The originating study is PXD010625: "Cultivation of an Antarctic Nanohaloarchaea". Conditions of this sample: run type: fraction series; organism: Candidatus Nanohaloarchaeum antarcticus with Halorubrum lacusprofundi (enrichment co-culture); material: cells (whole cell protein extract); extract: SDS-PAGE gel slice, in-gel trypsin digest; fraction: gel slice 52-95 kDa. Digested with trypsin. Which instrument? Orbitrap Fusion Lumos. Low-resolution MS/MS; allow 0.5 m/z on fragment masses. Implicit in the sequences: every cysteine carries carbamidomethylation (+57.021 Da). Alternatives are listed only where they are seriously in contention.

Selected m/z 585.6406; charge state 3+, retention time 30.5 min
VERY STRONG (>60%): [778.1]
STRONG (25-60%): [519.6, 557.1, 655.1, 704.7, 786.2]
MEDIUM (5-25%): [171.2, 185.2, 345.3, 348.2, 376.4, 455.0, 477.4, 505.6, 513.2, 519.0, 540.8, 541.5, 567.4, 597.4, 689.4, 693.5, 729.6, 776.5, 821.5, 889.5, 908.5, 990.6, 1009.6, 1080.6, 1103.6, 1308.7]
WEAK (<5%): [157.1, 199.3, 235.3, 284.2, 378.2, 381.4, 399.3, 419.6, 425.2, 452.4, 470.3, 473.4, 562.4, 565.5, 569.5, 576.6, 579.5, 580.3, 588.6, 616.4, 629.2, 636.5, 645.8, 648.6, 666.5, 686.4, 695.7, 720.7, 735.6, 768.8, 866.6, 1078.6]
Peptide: SPYVDLATSQGYKLGR, probability 0.99
Mods: none
Intensity explained: 42%
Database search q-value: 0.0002
Order not shown by the fragments: L14-R16
Peak annotations:
185.2,b2
345.3,y3
348.2,b3
455.0,y8²⁺
473.4,y4
505.6,y9²⁺
540.8,y10²⁺
557.1,y15³⁺
562.4,b5
597.4,y11²⁺
636.5,y5
655.1,y12²⁺
693.5,y6
704.7,y13²⁺
786.2,y14²⁺
821.5,y7
908.5,y8
1009.6,y9
1080.6,y10
1308.7,y12